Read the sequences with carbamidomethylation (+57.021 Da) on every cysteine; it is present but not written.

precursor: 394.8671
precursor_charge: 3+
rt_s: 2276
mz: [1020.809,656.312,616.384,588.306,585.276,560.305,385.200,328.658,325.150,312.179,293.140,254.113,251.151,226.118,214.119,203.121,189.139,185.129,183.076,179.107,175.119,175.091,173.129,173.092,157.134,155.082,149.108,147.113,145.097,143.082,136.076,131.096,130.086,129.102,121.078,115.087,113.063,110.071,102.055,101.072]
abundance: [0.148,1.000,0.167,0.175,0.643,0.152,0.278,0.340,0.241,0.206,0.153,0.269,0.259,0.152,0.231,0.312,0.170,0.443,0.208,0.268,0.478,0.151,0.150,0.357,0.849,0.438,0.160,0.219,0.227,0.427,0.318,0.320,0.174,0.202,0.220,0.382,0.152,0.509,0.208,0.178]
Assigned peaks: 656.312 = y6 | 157.134 = internal AL-CO | 585.276 = y5 | 110.071 = imm(H) | 175.119 = y1 | 185.129 = internal AL | 143.082 = internal AA | 115.087 = internal AA-CO | 173.092 = a2 | 328.658 = y6²⁺ | 385.200 = y7²⁺ | 254.113 = b3-H2O | 325.150 = b4-H2O | 214.119 = internal AAA | 102.055 = a1 | 183.076 = b2-H2O | 312.179 = y2 | 293.140 = y5²⁺
Match: EAAAALAGSEHR (confidence 90%)
Elemental formula: C48H79N17O18; Calculated mass: 1181.5789 Da; Precursor error: +0.5 ppm; Intensity explained: 61%; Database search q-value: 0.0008; Organism: Physcomitrium patens; Measured neutral mass: 1181.579 Da

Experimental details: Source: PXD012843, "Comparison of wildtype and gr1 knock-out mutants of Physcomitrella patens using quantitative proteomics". The sample was obtained from Physcomitrium patens. Sample details: material: protonema; treatment: low light; mixed genotypes: wild type background (plastid roGFP2 sensor line) and gr1 knockout. The digesting enzyme was trypsin. The instrument was Q Exactive, and the fragmentation method was HCD.